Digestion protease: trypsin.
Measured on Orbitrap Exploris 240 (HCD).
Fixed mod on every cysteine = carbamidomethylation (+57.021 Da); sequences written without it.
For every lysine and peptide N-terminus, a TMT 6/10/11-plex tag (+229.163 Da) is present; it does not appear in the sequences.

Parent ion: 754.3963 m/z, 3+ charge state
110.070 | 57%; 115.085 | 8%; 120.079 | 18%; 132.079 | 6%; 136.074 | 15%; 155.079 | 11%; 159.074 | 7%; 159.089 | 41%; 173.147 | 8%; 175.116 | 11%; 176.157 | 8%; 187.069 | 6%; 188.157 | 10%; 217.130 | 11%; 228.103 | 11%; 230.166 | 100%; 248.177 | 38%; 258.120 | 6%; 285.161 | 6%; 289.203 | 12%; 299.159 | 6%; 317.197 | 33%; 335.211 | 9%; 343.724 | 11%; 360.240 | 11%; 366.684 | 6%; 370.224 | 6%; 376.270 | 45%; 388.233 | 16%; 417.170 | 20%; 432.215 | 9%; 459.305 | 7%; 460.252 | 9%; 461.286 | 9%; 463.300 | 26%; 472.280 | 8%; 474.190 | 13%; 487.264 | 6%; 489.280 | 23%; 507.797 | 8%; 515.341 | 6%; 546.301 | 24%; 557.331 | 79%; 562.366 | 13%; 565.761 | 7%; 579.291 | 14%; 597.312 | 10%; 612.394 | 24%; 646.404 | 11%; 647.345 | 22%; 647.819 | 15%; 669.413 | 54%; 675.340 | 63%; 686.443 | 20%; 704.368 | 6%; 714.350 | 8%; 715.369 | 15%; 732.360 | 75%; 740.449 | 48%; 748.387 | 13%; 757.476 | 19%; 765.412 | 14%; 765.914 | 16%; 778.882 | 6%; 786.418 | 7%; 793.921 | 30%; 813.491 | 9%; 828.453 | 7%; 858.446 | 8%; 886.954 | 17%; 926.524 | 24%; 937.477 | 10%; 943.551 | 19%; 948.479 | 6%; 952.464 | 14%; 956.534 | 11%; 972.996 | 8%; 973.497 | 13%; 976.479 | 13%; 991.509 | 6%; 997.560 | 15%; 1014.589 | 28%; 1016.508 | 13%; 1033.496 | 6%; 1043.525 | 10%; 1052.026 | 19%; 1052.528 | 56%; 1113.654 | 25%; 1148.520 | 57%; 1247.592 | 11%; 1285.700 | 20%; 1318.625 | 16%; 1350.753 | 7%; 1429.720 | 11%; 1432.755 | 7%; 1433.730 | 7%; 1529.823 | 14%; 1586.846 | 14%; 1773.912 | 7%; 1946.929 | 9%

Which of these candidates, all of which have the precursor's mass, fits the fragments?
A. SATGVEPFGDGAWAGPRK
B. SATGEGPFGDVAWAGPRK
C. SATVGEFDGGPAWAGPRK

B, peptide SATGEGPFGDVAWAGPRK.

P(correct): 99%
Ions assigned:
m/z 230.166: tag ion
m/z 557.331: y8^2
m/z 732.360: b6
m/z 675.340: b5
m/z 1148.520: b10
m/z 669.413: y4-NH3
m/z 740.449: y5-NH3
m/z 376.270: y1
m/z 159.089: imm. W
m/z 317.197: b1
m/z 793.921: y13^2
m/z 1014.589: y7
m/z 1113.654: y8
m/z 546.301: b4
m/z 612.394: y3-NH3
m/z 926.524: y6-NH3
m/z 489.280: b3
m/z 647.345: a5
m/z 1285.700: y10
m/z 686.443: y4
m/z 417.170: internal-PFGD
m/z 757.476: y5
m/z 943.551: y6
m/z 120.079: imm. F
m/z 886.954: y15^2
m/z 1318.625: b12
m/z 765.914: y12^2 M+1
m/z 388.233: b2
m/z 997.560: y7-NH3
m/z 1586.846: y13
m/z 1529.823: y12
m/z 765.412: y12^2
m/z 973.497: y17^2 M+1
m/z 976.479: b8
m/z 748.387: parent-H2O^3
m/z 289.203: a1
m/z 155.079: internal-GP
m/z 360.240: a2
m/z 343.724: y4^2
m/z 1247.592: b11
m/z 937.477: y16^2
m/z 335.211: y4-NH3^2
m/z 461.286: a3
m/z 714.350: b6-H2O
m/z 858.446: y14^2
m/z 472.280: y6^2
m/z 972.996: y17^2
m/z 507.797: y7^2
m/z 1432.755: y11
m/z 159.074: internal-TG
m/z 1033.496: b9
m/z 515.341: y2-NH3
m/z 948.479: a8
m/z 187.069: internal-GE
m/z 704.368: a6
m/z 370.224: b2-H2O
m/z 258.120: internal-AW